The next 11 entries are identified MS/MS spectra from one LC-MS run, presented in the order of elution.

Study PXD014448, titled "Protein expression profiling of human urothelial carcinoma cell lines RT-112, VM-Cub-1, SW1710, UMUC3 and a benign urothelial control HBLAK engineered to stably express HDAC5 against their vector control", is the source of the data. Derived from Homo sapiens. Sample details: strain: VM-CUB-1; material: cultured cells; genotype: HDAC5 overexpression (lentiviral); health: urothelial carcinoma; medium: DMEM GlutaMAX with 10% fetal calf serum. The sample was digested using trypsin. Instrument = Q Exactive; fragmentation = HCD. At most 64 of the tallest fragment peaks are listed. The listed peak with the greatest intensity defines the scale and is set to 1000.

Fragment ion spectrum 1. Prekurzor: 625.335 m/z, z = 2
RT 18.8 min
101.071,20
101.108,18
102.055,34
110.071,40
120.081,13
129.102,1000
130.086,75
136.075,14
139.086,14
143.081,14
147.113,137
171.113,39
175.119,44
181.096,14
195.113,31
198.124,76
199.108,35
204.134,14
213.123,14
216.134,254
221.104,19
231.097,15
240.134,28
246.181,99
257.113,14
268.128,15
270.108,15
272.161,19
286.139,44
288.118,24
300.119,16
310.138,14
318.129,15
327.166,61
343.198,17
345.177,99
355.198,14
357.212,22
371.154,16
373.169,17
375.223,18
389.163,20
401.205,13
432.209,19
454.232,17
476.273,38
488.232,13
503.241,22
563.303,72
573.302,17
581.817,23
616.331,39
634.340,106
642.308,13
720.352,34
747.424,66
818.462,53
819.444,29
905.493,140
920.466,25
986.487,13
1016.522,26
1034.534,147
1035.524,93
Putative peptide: SKESAIASTEVK
Match confidence: very high
Next best: none
Modified residues: none; Calculated monoisotopic mass: 1248.6561 Da
Annotation:
147.113: y1+
246.181: y2+
375.223: y3+
476.273: y4+
563.303: y5+
634.340: y6+
747.424: y7+
818.462: y8+
905.493: y9+
1034.534: y10+
581.817: y11++
216.134: b2+
345.177: b3+
432.209: b4+
503.241: b5+
616.331: b6+
129.102: y1-H2O+
130.086: y1-NH3+
357.212: y3-H2O+
1016.522: y10-H2O+
573.302: y11-NH3++
198.124: b2-H2O+
199.108: b2-NH3+
327.166: b3-H2O+
986.487: b10-H2O+
231.097: internal-TE
270.108: internal-ESA-H2O
272.161: internal-SAI
288.118: internal-ESA
300.119: internal-STE-H2O
318.129: internal-STE
343.198: internal-SAIA
389.163: internal-ASTE
401.205: internal-ESAI
101.108: imm(K)
102.055: imm(E)

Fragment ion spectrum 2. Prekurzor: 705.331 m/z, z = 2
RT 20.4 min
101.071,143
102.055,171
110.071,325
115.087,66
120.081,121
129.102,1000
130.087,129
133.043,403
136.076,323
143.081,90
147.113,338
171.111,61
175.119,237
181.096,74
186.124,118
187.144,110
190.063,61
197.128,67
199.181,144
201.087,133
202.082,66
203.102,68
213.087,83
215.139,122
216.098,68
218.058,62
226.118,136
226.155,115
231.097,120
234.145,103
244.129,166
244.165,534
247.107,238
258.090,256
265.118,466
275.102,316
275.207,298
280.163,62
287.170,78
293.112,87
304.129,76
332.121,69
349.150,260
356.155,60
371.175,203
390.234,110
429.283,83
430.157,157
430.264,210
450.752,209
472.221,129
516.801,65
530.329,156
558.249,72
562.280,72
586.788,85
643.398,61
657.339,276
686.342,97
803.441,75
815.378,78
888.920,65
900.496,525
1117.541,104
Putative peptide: EYGC(cam)PC(cam)ITGKPK
Match confidence: very high
Next best: none
Modified residues: carbamidomethylation on C4 and carbamidomethylation on C6; Calculated monoisotopic mass: 1408.6479 Da
Annotation:
147.113: y1+
244.165: y2+
429.283: y4+
530.329: y5+
803.441: y7+
900.496: y8+
450.752: y8++
1117.541: y10+
293.112: b2+
129.102: y1-H2O+
130.087: y1-NH3+
226.155: y2-H2O+
275.102: b2-H2O+
332.121: b3-H2O+
102.055: a1+
265.118: a2+
287.170: internal-TGK
371.175: internal-PC(cam)I
472.221: internal-PC(cam)IT
657.339: internal-PC(cam)ITGK
133.043: imm(C(cam))
136.076: imm(Y)

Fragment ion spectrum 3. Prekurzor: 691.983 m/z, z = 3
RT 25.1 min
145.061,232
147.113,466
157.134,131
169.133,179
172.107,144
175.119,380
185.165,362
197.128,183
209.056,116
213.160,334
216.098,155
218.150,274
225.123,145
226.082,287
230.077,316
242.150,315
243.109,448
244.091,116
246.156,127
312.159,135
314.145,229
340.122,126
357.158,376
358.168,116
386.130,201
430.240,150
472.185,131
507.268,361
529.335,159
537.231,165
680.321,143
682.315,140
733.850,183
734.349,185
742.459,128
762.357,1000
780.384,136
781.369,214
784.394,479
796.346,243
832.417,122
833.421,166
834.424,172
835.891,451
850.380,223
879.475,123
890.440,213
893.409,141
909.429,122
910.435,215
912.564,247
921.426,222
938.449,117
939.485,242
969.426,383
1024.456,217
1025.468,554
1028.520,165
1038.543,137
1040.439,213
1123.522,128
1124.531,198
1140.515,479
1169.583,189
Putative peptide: MGDVYKC(cam)PVDLSTATC(cam)EK
Match confidence: high
Next best: none
Modified residues: carbamidomethylation on C7 and carbamidomethylation on C16; Calculated monoisotopic mass: 2072.9217 Da
Annotation:
147.113: y1+
537.231: y4+
796.346: y7+
909.429: y8+
1024.456: y9+
1123.522: y10+

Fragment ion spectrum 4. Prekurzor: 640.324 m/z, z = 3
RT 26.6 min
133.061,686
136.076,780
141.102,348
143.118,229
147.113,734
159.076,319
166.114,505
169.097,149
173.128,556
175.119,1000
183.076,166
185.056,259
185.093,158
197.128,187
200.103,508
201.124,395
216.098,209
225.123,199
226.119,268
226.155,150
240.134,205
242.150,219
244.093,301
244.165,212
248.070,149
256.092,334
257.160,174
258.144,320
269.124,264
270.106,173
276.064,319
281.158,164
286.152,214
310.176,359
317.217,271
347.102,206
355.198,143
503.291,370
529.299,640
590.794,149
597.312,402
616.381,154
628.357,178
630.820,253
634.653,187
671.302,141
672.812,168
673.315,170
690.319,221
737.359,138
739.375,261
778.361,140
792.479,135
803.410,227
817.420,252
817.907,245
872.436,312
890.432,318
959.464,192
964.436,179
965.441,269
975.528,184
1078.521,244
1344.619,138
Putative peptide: ERPQVELTFEETERR
Match confidence: high
Next best: none
Modified residues: none; Calculated monoisotopic mass: 1917.9545 Da
Annotation:
175.119: y1+
166.114: y2++
281.158: y4++
590.794: y9++
817.420: y13++
597.312: y14+++
286.152: b2+
739.375: b6+
269.124: b2-NH3+
634.653: precursor-NH3+++

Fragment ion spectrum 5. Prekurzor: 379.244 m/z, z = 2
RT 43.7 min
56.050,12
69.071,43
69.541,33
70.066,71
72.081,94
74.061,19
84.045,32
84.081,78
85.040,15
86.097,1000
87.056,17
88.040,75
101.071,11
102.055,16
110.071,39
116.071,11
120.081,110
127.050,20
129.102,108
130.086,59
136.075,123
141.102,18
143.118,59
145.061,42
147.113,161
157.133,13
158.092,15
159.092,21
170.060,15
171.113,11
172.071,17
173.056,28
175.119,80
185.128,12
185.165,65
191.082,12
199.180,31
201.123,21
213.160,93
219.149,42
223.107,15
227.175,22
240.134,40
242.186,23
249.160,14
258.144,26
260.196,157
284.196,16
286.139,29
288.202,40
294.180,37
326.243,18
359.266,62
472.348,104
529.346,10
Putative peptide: DGIIVLK
Match confidence: very high
Next best: none
Modified residues: none; Calculated monoisotopic mass: 756.4745 Da
Annotation:
147.113: y1+
260.196: y2+
359.266: y3+
472.348: y4+
173.056: b2+
286.139: b3+
129.102: y1-H2O+
130.086: y1-NH3+
242.186: y2-H2O+
88.040: a1+
145.061: a2+
258.144: a3+
143.118: internal-GI-CO
171.113: internal-GI
185.165: internal-IV-CO
199.180: internal-II-CO
213.160: internal-IV
227.175: internal-II
284.196: internal-GII
326.243: internal-IIV
72.081: imm(V)
84.081: imm(K-NH3)
86.097: imm(L/I)

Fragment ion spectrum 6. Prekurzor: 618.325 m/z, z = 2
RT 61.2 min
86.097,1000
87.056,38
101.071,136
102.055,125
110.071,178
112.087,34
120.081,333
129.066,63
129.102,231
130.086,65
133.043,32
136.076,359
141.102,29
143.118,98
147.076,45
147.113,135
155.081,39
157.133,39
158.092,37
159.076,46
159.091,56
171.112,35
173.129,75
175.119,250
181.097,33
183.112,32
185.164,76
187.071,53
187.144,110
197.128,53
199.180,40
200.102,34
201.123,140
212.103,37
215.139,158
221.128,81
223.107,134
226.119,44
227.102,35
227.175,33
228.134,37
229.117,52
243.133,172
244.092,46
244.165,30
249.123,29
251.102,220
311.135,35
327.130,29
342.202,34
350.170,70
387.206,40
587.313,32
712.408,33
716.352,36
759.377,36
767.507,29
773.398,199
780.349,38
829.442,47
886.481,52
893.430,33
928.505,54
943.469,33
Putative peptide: SYVLPEVIC(cam)R
Match confidence: high
Next best: none
Modified residues: carbamidomethylation on C9; Calculated monoisotopic mass: 1234.6380 Da
Annotation:
175.119: y1+
773.398: y6+
387.206: y6++
886.481: y7+
251.102: b2+
350.170: b3+
158.092: y1-NH3+
223.107: a2+
342.202: internal-EVI
86.097: imm(L/I)
102.055: imm(E)
112.087: imm(R-NH3)
133.043: imm(C(cam))
136.076: imm(Y)

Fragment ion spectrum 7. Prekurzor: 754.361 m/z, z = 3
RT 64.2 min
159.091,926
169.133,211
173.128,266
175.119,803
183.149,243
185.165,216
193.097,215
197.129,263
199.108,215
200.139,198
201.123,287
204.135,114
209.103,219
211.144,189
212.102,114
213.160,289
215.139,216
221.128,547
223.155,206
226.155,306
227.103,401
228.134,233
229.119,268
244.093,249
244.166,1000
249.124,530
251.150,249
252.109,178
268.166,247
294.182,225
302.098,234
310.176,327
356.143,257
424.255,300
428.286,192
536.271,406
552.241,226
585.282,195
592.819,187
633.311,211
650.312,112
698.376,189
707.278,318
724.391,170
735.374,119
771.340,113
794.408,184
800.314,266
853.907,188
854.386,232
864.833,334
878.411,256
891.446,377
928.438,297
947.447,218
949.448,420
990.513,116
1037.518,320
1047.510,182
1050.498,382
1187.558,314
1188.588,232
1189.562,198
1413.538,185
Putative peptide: GPLTWYLDGAHTASSAQAC(cam)VR
Match confidence: high
Next best: none
Modified residues: carbamidomethylation on C19; Calculated monoisotopic mass: 2260.0695 Da
Annotation:
175.119: y1+
633.311: y5+
878.411: y8+
949.448: y9+
1050.498: y10+
1187.558: y11+
853.907: y16++
268.166: b3+
209.103: y3-NH3++
585.282: y11-H2O++
244.093: internal-DGA
159.091: imm(W)

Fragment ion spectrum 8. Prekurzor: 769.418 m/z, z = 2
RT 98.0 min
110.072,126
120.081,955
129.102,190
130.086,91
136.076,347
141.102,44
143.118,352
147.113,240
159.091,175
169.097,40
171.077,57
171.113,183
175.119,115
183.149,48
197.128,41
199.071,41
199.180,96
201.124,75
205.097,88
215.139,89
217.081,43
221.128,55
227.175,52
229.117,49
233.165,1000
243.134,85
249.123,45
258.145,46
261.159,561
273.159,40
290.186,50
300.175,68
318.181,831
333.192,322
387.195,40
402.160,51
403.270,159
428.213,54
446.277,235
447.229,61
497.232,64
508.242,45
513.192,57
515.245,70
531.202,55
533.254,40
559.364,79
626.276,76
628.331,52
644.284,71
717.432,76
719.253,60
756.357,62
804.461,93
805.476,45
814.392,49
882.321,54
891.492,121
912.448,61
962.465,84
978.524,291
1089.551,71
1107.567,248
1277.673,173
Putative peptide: LFGIESSSGTILWK
Match confidence: very high
Next best: none
Modified residues: none; Calculated monoisotopic mass: 1536.8188 Da
Annotation:
147.113: y1+
333.192: y2+
446.277: y3+
559.364: y4+
717.432: y6+
804.461: y7+
891.492: y8+
978.524: y9+
1107.567: y10+
1277.673: y12+
261.159: b2+
318.181: b3+
129.102: y1-H2O+
130.086: y1-NH3+
1089.551: y10-H2O+
233.165: a2+
290.186: a3+
143.118: internal-GI-CO
171.113: internal-GI
197.128: internal-TI-H2O
199.071: internal-ES-H2O
199.180: internal-IL-CO
205.097: internal-FG
215.139: internal-TI
217.081: internal-ES
227.175: internal-IL
243.134: internal-IE
120.081: imm(F)
159.091: imm(W)

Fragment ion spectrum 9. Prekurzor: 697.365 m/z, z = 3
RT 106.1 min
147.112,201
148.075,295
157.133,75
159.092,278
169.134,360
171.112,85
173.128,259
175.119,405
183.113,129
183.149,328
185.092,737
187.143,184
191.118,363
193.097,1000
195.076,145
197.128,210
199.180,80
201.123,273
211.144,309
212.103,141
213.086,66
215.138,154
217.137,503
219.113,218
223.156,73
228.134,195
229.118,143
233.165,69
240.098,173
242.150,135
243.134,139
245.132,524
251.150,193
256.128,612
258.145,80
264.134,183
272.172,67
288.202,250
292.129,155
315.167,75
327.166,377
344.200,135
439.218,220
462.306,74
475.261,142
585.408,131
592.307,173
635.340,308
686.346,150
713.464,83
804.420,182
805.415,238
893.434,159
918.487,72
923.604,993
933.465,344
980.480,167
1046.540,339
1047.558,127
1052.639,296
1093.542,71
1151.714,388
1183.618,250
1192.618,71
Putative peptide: (ac)-AAAAQLSLTQLSSGNPVYEK
Match confidence: high
Next best: none
Modified residues: acetylation on the N-terminus; Calculated monoisotopic mass: 2089.0691 Da
Annotation:
147.112: y1+
439.218: y3+
635.340: y5+
893.434: y8+
1093.542: y10+
185.092: b2+
256.128: b3+
327.166: b4+
258.145: y2-H2O+
228.134: a3+

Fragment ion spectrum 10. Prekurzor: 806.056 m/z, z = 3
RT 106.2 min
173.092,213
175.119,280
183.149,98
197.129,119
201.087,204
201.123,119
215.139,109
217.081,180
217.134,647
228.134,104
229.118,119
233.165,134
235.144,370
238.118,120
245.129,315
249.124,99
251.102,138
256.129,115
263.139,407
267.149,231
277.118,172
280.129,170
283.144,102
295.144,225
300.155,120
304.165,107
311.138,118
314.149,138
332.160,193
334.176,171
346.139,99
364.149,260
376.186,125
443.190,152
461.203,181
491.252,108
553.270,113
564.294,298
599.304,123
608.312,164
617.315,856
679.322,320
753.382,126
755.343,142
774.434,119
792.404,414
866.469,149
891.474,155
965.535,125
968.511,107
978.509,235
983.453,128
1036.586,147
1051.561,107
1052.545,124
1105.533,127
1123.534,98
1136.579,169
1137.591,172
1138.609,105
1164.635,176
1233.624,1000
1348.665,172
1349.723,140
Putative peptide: EAPFSEFFLDPGTSVLDTC(cam)RK
Match confidence: high
Next best: none
Modified residues: carbamidomethylation on C19; Calculated monoisotopic mass: 2415.1417 Da
Annotation:
564.294: y4+
679.322: y5+
792.404: y6+
891.474: y7+
978.509: y8+
1136.579: y10+
1233.624: y11+
617.315: y11++
1348.665: y12+
201.087: b2+
608.312: y11-H2O++
280.129: b3-H2O+
173.092: a2+
238.118: internal-PGT-H2O
256.129: internal-PGT
314.149: internal-PFS-H2O
332.160: internal-PFS
346.139: internal-FSE-H2O
364.149: internal-FSE
376.186: internal-FLD
461.203: internal-PFSE
755.343: internal-PFSEFF
1137.591: y10+ iso1

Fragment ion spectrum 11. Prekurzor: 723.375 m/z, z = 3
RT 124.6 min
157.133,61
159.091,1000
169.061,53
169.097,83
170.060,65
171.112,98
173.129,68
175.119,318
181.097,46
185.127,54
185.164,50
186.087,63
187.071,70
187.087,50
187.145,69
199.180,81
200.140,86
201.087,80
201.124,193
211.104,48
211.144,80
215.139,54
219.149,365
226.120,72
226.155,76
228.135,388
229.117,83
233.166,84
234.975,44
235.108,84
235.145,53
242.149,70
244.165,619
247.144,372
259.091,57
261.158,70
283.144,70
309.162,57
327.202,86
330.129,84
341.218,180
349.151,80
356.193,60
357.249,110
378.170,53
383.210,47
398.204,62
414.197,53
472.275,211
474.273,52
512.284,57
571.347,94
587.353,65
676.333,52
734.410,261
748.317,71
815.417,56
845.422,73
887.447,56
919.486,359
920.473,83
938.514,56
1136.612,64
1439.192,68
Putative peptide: FVVQLFAEEWGQYVDLPK
Match confidence: very high
Next best: none
Modified residues: none; Calculated monoisotopic mass: 2167.0990 Da
Annotation:
244.165: y2+
357.249: y3+
472.275: y4+
571.347: y5+
919.486: y8+
247.144: b2+
474.273: b4+
587.353: b5+
226.155: y2-H2O+
219.149: a2+
186.087: internal-GQ
200.140: internal-VQ-CO
201.087: internal-AE
201.124: internal-DL-CO
211.144: internal-LP
228.135: internal-VQ
229.117: internal-DL
233.166: internal-LF-CO
242.149: internal-QL
259.091: internal-EE
261.158: internal-LF
327.202: internal-VVQ
330.129: internal-AEE
341.218: internal-VQL
349.151: internal-GQY
159.091: imm(W)